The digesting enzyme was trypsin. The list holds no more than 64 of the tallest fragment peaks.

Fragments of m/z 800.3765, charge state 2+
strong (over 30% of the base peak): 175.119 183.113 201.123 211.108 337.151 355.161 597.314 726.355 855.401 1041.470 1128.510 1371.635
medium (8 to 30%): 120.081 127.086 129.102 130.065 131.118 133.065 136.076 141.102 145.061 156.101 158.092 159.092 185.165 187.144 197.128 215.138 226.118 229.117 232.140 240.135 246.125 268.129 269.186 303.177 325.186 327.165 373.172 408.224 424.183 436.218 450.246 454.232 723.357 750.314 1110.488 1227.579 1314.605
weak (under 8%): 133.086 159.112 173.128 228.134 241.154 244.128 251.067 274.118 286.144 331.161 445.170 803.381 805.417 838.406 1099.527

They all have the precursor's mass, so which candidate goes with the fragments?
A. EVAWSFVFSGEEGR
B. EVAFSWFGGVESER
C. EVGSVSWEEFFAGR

EVGSVSWEEFFAGR (C). Matched b and y ion counts: 4 for A, 3 for B and 15 for C.

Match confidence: 0.99
Peak annotations: imm(F) 120.081; internal GS 145.061; y1-NH3 158.092; imm(W) 159.092; y1 175.119; a2 201.123; b2-H2O 211.108; internal VGS-H2O 226.118; b2 229.117; y2 232.140; internal VGS 244.128; internal SW-CO 246.125; b3-H2O 268.129; internal SW 274.118; b3 286.144; y3 303.177; internal GSVS 331.161; b4-H2O 355.161; b4 373.172; internal WEE 445.170; y4 450.246; b5-H2O 454.232; y5 597.314; y6 726.355; y7 855.401; y8 1041.470; y9-H2O 1110.488; y9 1128.510; y10 1227.579; y11 1314.605; y12 1371.635